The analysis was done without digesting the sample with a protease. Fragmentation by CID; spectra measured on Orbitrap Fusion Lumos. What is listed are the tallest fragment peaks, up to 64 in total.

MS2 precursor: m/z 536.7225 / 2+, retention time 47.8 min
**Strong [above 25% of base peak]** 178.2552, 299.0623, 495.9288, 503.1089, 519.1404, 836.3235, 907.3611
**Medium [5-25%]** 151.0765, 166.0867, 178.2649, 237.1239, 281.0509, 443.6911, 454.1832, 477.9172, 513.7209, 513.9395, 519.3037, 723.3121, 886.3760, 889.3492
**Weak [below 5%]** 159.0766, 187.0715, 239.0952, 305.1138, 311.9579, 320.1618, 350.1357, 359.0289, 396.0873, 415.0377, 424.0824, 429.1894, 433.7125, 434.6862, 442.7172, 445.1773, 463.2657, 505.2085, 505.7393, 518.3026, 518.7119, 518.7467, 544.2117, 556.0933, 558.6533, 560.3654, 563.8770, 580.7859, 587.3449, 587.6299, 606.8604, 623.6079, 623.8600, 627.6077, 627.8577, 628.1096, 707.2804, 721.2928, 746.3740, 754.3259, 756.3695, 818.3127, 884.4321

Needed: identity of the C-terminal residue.
Phenylalanine, written F.

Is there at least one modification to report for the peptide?
Nope.

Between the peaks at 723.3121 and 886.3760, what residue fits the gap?
The difference is 163.0639, which corresponds to tyrosine (Y), residue mass 163.0633.

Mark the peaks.
166.0867 [y1 +F]; 237.1239 [y2 +A]; 723.3121 [y6]; 886.3760 [y7 +Y]; 443.6911 [y7(2+)]; 187.0715 [b2 +DA]; 350.1357 [b3 +Y]; 544.2117 [b5 +GH]; 707.2804 [b6 +Y]; 836.3235 [b7 +E]; 907.3611 [b8 +A]; 454.1832 [b8(2+)]; 434.6862 [y7-H2O(2+)]; 818.3127 [b7-H2O]; 889.3492 [b8-H2O]; 445.1773 [b8-H2O(2+)]; 159.0766 [a2]; 429.1894 [int AYGH]

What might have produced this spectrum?
DAYGHYEAF, probability 0.99

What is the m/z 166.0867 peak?
Peak m/z 166.0867 -> y1: the last residue (F), charge 1+.

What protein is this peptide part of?
Chondroitin sulfate proteoglycan 4 (CSPG4, Q6UVK1), residues 390 to 398.

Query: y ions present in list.
y1, y2, y6 and y7.

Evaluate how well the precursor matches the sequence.
The computed m/z is 536.7222; the error is therefore +0.6 ppm.